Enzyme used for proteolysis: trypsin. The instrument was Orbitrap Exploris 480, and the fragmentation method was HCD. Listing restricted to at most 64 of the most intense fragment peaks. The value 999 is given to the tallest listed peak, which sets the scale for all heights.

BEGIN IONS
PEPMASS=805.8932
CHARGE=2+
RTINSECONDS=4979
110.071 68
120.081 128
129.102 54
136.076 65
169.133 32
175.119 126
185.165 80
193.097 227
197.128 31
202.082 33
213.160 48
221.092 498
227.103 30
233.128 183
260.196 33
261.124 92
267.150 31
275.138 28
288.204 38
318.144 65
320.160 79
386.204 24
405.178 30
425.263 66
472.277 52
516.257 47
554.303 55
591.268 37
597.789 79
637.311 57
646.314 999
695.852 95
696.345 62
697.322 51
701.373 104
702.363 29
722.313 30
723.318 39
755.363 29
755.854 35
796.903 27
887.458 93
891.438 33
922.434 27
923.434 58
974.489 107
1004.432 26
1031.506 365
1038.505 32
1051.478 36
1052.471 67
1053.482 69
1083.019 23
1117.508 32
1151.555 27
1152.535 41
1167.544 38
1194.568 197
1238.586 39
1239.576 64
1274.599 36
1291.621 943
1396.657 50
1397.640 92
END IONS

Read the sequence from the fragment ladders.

With m/z 805.8932 and charge 2+, the precursor has a neutral mass of 1609.772 Da.

Reading from the C-terminal end, the y series starts at water plus a proton (19.018):
y1 175.119: +156.101 = R
y2 288.204: +113.085 = L/I
y3 425.263: +137.059 = H
y4 554.303: +129.040 = E
y5 701.373: +147.070 = F
y6 887.458: +186.085 = W
y7 974.489: +87.031 = S
y8 1031.506: +57.017 = G
y9 1194.568: +163.062 = Y
y10 1291.621: +97.053 = P
Last y ion to whole peptide (MH+): 319.16 = a gap (could be R + Y, in either order)

Series: b; read from: N-terminus; start: a proton (1.007):
b2 221.092: +220.085 = a gap (could be G + Y, in either order)
b3 320.160: +99.068 = V

From these steps alone: <220.085>VPYGSWFEHLR. Leu and Ile weigh the same, so both are written L.

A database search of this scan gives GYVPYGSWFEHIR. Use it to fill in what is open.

GY weighs 220.085, for the gap of 220.085.
The whole peptide comes to 1609.768 Da, against 1609.772 measured.

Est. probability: 99%
Interpreted peaks: 175.119 (y1); 288.204 (y2); 425.263 (y3); 554.303 (y4); 701.373 (y5); 887.458 (y6); 974.489 (y7); 1031.506 (y8); 516.257 (y8(2+)); 1194.568 (y9); 597.789 (y9(2+)); 1291.621 (y10); 646.314 (y10(2+)); 695.852 (y11(2+)); 221.092 (b2); 320.160 (b3); 1274.599 (y10-NH3); 193.097 (a2); 169.133 (int. VP-CO); 197.128 (int. VP); 233.128 (int. PY-CO); 261.124 (int. PY); 318.144 (int. PYG); 405.178 (int. PYGS); 110.071 (imm(H)); 120.081 (imm(F)); 136.076 (imm(Y))